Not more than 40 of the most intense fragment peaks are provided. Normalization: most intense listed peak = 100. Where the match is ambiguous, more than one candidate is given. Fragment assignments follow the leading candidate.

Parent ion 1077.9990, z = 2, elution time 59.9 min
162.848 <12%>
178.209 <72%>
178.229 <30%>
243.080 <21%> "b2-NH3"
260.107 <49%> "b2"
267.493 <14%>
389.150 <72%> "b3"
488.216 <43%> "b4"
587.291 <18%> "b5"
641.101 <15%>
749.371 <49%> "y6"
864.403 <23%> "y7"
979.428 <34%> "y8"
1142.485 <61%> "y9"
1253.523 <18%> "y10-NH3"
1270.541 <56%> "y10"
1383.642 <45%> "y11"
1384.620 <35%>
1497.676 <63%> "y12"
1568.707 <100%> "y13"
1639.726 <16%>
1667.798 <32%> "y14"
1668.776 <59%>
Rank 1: MQEVVANLQYDDGSGMK[GG]R
Probability: 99%
Other contenders: n/a
Mods: a diglycine remnant of ubiquitin on K17
Error: +0.0 ppm
Matched intensity: 73%
Protein: DNA damage-binding protein 1 (DDB1, Q16531)
Residues: 1105-1122
Organism: Homo sapiens

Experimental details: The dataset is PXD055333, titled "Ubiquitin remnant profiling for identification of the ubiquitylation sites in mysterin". The sample comes from Homo sapiens. Conditions of this sample: strain: HEK293T; material: cells; genotype: mysterin wild type overexpression; extract: K-ε-GG ubiquitin remnant peptide enrichment. Proteins were cut into peptides with trypsin. Fragmentation was carried out by HCD, with Orbitrap Fusion Lumos as the instrument.